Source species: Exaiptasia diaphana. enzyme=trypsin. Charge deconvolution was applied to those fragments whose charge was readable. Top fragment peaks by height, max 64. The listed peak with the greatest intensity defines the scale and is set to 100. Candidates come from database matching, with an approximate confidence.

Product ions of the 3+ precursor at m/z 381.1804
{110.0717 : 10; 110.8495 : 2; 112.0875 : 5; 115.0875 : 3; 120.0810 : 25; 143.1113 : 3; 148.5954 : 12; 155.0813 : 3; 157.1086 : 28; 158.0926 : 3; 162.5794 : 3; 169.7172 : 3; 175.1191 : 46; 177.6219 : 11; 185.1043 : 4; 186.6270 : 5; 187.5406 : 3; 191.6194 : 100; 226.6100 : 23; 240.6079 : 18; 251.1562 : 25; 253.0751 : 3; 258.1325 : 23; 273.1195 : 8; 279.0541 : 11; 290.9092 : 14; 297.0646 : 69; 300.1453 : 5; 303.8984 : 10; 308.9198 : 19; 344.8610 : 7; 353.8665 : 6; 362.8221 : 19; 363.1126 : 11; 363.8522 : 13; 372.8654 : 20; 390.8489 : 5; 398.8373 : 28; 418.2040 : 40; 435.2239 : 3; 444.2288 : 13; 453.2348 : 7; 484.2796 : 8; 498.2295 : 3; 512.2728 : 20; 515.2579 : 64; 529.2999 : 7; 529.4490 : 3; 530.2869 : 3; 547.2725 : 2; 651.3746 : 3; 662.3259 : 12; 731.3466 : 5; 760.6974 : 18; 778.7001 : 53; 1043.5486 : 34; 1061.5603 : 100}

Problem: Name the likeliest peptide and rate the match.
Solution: RRS(ph)FPGADR
Estimated probability: 0.99

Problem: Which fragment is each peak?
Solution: imm(R-NH3) = 112.09, imm(F) = 120.08, b2-NH3^2 = 148.60, internal-PG = 155.08, b2^2 = 157.11, y1-NH3 = 158.09, y1 = 175.12, b3-H3PO4^2 = 191.62, b3^2 = 240.61, y5^2 = 258.13, y2-NH3 = 273.12, y4 = 418.20, b8-H3PO4^2 = 435.22, y8-H3PO4^2 = 444.23, y5-NH3 = 498.23, y5 = 515.26, b4-H3PO4 = 529.30, y6 = 662.33, y7-H3PO4 = 731.35

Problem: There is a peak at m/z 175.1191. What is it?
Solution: m/z 175.1191 is identified as y1, representing the last residue (R), charge 1+.

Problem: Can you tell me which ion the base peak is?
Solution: The peak at m/z 191.6194 is b3-H3PO4^2: the first 3 residues (RRS), charge 2+ after loss of phosphoric acid.

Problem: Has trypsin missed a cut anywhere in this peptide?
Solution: 2, C-terminal to R1 and R2.